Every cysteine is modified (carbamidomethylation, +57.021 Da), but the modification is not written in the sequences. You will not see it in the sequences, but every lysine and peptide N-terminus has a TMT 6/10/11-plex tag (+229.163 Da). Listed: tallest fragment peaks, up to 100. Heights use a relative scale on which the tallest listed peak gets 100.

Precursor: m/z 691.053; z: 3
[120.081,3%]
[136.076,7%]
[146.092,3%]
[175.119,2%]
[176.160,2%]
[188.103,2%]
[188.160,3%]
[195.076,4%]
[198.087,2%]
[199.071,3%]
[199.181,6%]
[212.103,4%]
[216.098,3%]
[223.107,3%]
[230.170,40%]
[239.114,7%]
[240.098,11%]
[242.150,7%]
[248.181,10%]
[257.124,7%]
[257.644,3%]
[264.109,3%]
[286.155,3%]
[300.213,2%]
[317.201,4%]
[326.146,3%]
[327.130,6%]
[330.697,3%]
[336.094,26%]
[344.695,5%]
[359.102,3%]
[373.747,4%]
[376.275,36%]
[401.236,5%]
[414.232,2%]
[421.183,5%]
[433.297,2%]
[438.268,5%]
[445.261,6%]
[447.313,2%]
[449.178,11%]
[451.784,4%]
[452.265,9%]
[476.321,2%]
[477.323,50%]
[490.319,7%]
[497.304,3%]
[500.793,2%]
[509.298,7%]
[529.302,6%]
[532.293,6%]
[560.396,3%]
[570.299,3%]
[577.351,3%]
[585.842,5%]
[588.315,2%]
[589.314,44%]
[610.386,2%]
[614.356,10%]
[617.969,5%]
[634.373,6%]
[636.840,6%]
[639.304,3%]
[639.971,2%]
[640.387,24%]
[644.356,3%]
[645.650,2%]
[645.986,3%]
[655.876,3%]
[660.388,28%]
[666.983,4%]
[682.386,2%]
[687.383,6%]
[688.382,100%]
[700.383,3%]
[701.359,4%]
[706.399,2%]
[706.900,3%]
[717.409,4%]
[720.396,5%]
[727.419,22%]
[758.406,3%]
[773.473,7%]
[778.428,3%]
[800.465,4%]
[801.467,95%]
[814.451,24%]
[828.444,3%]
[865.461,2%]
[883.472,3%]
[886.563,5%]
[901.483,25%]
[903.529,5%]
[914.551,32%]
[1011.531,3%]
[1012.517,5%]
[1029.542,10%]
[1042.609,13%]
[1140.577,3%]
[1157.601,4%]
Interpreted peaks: 688.382 is b5; 801.467 is b6; 477.323 is y2; 589.314 is b4; 230.170 is intact tag; 376.275 is y1; 914.551 is b7; 660.388 is a5; 901.483 is y6; 814.451 is y5; 640.387 is y3; 727.419 is y4; 1042.609 is b8; 1029.542 is y7; 242.150 is int. IQ; 136.076 is imm(Y); 773.473 is a6; 257.124 is int. QQ; 445.261 is b2; 532.293 is b3; 1012.517 is y7-NH3; 317.201 is b1; 1157.601 is y8; 883.472 is y6-H2O; 216.098 is int. QS; 1140.577 is y8-NH3; 1011.531 is y7-H2O; 570.299 is y8-H2O²⁺; 198.087 is int. QS-H2O; 188.103 is int. QS-CO
Best hit: SQSGVLIQQSSSYTK 0.99
PTMs: only the fixed ones
Molecular formula: C84[13C]8H153N21[15N]2O30
Matched intensity: 67%
Bonds covered: 14 of 14
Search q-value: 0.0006
Protein's organism: Homo sapiens
Neutral mass: 2070.137 Da
Termini: one end was not made by the enzyme
Order not fixed by the main ion series: none

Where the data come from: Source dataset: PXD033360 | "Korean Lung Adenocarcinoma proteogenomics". The sample derives from Homo sapiens. Sample conditions: material: lung tissue; clinical group: never-smoker lung adenocarcinoma without EGFR or ALK alteration; extract: tryptic peptides, high-pH reversed-phase fraction, global proteome; fraction: 1. Protein digestion was performed with trypsin. Acquisition details: instrument Q Exactive, fragmentation HCD.